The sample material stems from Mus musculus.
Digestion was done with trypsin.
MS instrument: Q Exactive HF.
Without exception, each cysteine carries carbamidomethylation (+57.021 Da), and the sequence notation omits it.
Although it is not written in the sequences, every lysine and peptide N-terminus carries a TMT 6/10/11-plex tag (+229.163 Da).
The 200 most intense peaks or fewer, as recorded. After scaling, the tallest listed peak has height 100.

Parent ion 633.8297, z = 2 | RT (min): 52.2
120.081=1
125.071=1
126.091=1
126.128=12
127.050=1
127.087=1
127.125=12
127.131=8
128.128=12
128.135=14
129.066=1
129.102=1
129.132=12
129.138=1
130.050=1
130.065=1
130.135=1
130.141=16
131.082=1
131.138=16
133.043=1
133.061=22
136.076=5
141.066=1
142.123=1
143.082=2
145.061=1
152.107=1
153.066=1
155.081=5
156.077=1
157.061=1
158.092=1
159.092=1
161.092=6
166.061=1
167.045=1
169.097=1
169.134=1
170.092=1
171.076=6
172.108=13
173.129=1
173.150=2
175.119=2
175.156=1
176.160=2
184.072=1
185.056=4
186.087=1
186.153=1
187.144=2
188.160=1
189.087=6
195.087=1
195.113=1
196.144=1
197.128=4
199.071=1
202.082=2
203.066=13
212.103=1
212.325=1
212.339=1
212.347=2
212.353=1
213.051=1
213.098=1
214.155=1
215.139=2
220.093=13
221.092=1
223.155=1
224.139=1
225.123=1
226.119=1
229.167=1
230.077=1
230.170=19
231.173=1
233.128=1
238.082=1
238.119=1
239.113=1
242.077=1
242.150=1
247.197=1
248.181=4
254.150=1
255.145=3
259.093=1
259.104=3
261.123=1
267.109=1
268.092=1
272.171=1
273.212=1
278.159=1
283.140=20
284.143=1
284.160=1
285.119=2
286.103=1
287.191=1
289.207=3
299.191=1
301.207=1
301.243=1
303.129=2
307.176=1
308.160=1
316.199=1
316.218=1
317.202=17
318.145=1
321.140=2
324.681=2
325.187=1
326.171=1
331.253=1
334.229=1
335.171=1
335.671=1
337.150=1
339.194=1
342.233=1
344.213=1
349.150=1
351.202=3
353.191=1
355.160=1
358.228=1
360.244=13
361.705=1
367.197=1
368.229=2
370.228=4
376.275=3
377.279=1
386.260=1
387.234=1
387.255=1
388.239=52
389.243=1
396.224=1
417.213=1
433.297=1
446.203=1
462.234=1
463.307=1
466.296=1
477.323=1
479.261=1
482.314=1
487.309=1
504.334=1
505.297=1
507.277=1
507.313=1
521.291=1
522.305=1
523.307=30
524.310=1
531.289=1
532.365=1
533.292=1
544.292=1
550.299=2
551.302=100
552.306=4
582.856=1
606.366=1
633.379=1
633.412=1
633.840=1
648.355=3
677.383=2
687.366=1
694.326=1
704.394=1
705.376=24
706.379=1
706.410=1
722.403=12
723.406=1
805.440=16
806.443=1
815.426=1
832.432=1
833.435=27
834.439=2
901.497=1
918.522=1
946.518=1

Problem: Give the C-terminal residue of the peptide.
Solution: The residue is asparagine (N).

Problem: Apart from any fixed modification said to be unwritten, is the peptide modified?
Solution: Nope.

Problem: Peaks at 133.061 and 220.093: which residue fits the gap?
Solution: Measured gap 87.032 versus residue mass 87.032: a match to serine (S).

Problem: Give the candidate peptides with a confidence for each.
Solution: {"SAYPGQITSN": "99%"}

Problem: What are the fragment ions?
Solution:
ion	m/z
reporter	126.128
int(PG-CO)	127.087
reporter	127.125
reporter	127.131
reporter	128.128
reporter	128.135
reporter	129.132
reporter	129.138
reporter	130.135
reporter	130.141
reporter	131.138
y1	133.061
imm Y	136.076
int(PG)	155.081
int(GQ-CO)	158.092
int(TS-CO)	161.092
int(TS-H2O)	171.076
int(GQ)	186.087
int(IT-CO)	187.144
int(TS)	189.087
int(IT-H2O)	197.128
y2-H2O	202.082
y2-NH3	203.066
int(QI-CO)	214.155
int(IT)	215.139
y2	220.093
whole tag	230.170
whole tag+i	231.173
int(YP-CO)	233.128
int(QI)	242.150
int(YP)	261.123
int(PGQ)	283.140
int(PGQ)+i	284.143
a1	289.207
y3-H2O	303.129
b1	317.202
int(YPG)	318.145
y3	321.140
a2	360.244
b2-H2O	370.228
b2	388.239
b2+i	389.243
int(PGQI)	396.224
int(YPGQ)	446.203
a3	523.307
a3+i	524.310
b3-H2O	533.292
b3	551.302
b3+i	552.306
b4	648.355
a5	677.383
b5-H2O	687.366
b5	705.376
b5+i	706.379
a6	805.440
a6+i	806.443
b6-H2O	815.426
b6	833.435
b6+i	834.439
a7	918.522
b7	946.518

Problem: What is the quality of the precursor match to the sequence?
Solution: From the calculated m/z, 633.8300, an error of -0.5 ppm follows.